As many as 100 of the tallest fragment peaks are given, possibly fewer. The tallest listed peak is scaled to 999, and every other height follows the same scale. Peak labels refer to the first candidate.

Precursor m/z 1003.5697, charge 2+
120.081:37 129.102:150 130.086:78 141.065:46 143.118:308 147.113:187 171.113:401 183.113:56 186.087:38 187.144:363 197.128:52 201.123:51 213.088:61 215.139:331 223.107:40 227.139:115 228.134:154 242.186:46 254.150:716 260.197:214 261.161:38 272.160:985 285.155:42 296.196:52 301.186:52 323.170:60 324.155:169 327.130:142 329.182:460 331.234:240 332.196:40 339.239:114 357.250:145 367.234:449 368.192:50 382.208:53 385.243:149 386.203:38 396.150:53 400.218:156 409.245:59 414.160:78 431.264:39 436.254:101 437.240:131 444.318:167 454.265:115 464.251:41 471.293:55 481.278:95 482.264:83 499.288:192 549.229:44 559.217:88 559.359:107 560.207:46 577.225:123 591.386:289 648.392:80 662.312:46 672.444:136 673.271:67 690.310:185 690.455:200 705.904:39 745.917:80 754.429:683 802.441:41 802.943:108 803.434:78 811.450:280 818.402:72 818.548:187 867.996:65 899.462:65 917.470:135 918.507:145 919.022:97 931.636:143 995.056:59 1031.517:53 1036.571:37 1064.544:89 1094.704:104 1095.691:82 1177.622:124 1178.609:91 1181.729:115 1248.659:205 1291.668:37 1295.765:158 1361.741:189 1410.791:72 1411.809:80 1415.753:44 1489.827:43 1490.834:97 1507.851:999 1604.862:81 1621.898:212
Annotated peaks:
m/z 120.081: Imm-F
m/z 129.102: y1-H2O
m/z 130.086: y1-NH3
m/z 143.118: a2
m/z 147.113: y1
m/z 171.113: b2
m/z 183.113: VT-H2O internal
m/z 187.144: TL-CO internal
m/z 197.128: TL-H2O internal
m/z 201.123: VT internal
m/z 213.088: PD internal
m/z 215.139: TL internal
m/z 228.134: LN internal
m/z 242.186: y2-H2O
m/z 254.150: b3-H2O
m/z 260.197: y2
m/z 261.161: FL internal
m/z 272.160: b3
m/z 327.130: NPD internal
m/z 329.182: TLN internal
m/z 331.234: y3
m/z 332.196: FLA internal
m/z 357.250: a4
m/z 367.234: b4-H2O
m/z 385.243: b4
m/z 414.160: PDNS internal
m/z 431.264: VFLA internal
m/z 444.318: y4
m/z 471.293: a5
m/z 481.278: b5-H2O
m/z 482.264: b5-NH3
m/z 499.288: b5
m/z 577.225: PDNSY internal
m/z 591.386: y5
m/z 648.392: y11^2+
m/z 690.310: PDNSYI internal
m/z 690.455: y6
m/z 705.904: y12^2+
m/z 745.917: y13-NH3^2+
m/z 754.429: y13^2+
m/z 802.441: y14-H2O^2+
m/z 802.943: y14-NH3^2+
m/z 811.450: y14^2+
m/z 818.548: y7
m/z 867.996: y15^2+
m/z 931.636: y8
m/z 995.056: parent-NH3^2+
m/z 1094.704: y9
m/z 1181.729: y10
m/z 1295.765: y11
m/z 1410.791: y12
m/z 1415.753: b13
m/z 1490.834: y13-NH3
m/z 1507.851: y13
m/z 1604.862: y14-NH3
m/z 1621.898: y14
Candidate: AVTLNPDNSYIKVFLALK [99%]
Formula: C94H152N22O26
Theoretical neutral mass: 2005.1248 Da
Precursor error: +0.0 ppm
Share of listed intensity explained: 75%
Cleavages seen: 16 of 17
Protein: Interferon-induced protein with tetratricopeptide repeats 5 (IFIT5, Q13325)
Location: 207-224
Order not fixed by the main ion series: A1-V2

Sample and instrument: Source species: Homo sapiens. Digestion: trypsin. Fragment ions were generated by HCD.